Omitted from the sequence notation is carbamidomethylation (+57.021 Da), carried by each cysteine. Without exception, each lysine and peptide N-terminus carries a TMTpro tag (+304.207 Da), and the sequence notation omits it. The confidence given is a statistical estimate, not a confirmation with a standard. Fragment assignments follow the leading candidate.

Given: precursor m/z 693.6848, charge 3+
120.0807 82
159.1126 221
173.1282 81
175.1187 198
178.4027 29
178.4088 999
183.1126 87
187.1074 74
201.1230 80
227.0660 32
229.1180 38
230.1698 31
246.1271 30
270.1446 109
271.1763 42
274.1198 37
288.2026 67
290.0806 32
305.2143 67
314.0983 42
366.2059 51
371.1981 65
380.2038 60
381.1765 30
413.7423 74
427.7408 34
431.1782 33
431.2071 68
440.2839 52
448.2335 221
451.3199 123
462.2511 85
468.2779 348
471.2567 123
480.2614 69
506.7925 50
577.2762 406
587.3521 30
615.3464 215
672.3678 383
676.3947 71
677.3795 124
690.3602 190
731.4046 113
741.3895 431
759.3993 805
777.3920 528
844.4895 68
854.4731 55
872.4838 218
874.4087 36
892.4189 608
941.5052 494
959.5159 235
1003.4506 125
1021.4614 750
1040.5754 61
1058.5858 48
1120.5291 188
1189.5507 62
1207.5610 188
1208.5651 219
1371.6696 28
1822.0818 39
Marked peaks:
175.1187,y1 +R
288.2026,y2 +L
448.2335,y3 +C
577.2762,y4 +E
690.3602,y5 +L
777.3920,y6 +S
892.4189,y7 +D
1021.4614,y8 +E
1120.5291,y9 +V
1207.5610,y10 +S
468.2779,b1 +Y
615.3464,b2 +F
672.3678,b3 +G
759.3993,b4 +S
872.4838,b5 +L
959.5159,b6 +S
1058.5858,b7 +V
271.1763,y2-17
431.2071,y3-17
874.4087,y7-18
1003.4506,y8-18
1189.5507,y10-18
741.3895,b4-18
854.4731,b5-18
941.5052,b6-18
1040.5754,b7-18
1371.6696,b10-18
440.2839,a1
587.3521,a2
731.4046,a4
844.4895,a5
159.1126,internal SV-28
173.1282,internal SL-28
183.1126,internal SL-18
187.1074,internal SV
201.1230,internal SL
229.1180,internal VE
246.1271,internal CL-28
274.1198,internal CL
290.0806,internal EC
431.1782,internal SVED
120.0807,immonium F
305.2143,tag ion
1208.5651,y10+i
Suggested sequence: YFGSLSVEDSLECLR
Chance of being right: 99%
Lower-ranked matches: nothing close
Formula: C85[13C]7H144N20[15N]2O30S
Theoretical neutral mass: 2078.0315 Da
Error: +0.5 ppm
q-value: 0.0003
From protein: Clathrin heavy chain 1 (CLTC, Q00610)
Location: 654-668
Neutral mass: 2078.033 Da
Order not shown by the fragments: none

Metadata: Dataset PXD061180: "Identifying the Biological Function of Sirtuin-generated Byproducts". The specimen is from Homo sapiens. The protease used was trypsin. Instrument: Orbitrap Fusion Lumos, HCD.